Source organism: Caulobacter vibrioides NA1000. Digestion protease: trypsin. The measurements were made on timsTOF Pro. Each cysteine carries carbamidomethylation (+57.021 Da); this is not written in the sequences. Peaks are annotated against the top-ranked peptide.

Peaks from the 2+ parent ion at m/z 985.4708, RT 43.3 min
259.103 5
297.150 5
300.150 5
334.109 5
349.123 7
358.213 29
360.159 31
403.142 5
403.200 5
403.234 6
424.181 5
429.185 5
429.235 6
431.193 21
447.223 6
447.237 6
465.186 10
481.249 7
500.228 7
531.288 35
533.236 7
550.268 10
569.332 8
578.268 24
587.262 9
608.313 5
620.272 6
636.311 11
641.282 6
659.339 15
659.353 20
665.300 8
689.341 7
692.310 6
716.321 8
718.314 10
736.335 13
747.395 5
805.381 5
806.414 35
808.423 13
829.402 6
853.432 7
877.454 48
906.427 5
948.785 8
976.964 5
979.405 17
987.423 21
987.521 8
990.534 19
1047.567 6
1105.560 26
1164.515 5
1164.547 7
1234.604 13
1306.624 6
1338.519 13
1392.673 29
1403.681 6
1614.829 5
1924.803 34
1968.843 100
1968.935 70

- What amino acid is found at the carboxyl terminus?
  The residue is arginine (R).

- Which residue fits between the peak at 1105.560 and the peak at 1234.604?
  Gap 129.044: glutamate (E), residue mass 129.043.

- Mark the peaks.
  {"y3 +EVR": 403.23, "y4 +Q": 531.29, "y5 +Q": 659.35, "y6 +F": 806.41, "y7 +A": 877.45, "y8 +L": 990.53, "y9 +D": 1105.56, "y10 +E": 1234.60, "y12 +SA": 1392.67, "b3 +MDL": 360.16, "b4 +A": 431.19, "b5 +F": 578.27, "b6 +S": 665.30, "b7 +A": 736.34, "b11": 1164.52, "y15-H2O++": 853.43, "b7-H2O": 718.31, "a4": 403.20, "a5": 550.27, "p-NH3++": 976.96, "DLAF internal": 447.22, "FQQE internal": 533.24}

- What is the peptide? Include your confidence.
  MDLAFSAEDLAFQQEVR
ID confidence: 0.99

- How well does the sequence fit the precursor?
  Computed m/z 985.4698, giving +1.0 ppm error.

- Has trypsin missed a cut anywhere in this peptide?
  No site was missed.

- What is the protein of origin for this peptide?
  Acyl-CoA dehydrogenase (CCNA_02215, A0A0H3C9U5), residues 1 to 17.

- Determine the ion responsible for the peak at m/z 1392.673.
  The peak at m/z 1392.673 is the ion y12, which here means the last 12 residues (SAEDLAFQQEVR), charge 1+.